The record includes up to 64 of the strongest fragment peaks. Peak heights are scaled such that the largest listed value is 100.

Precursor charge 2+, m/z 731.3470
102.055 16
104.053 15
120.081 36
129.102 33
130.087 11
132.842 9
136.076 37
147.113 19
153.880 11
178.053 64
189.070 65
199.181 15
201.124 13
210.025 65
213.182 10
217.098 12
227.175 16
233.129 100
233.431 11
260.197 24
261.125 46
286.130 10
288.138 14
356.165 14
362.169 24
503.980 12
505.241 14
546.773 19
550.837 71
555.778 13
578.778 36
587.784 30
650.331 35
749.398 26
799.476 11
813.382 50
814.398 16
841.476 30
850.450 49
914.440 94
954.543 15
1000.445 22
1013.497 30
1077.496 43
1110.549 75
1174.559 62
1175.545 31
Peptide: MGVPYTYSQM[Oxidation]LR
Confidence: 99%
Molecular formula: C64H100N16O19S2; Calculated mass: 1460.6792 Da; Error: +0.2 ppm; Backbone bonds with an ion: 5 of 11; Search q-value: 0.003; Observed mass: 1460.679 Da
Matched peaks:
* 104.053 = imm. M
* 136.076 = imm. Y
* 189.070 = b2
* 288.138 = b3
* 362.169 = internal PYT
* 578.778 = y9-H2O^2
* 587.784 = y9^2
* 650.331 = y5
* 749.398 = y6-CH4SO
* 914.440 = y7
* 1077.496 = y8
* 1174.559 = y9

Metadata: Protein cleavage by trypsin. Acquisition details: instrument Q Exactive, fragmentation HCD.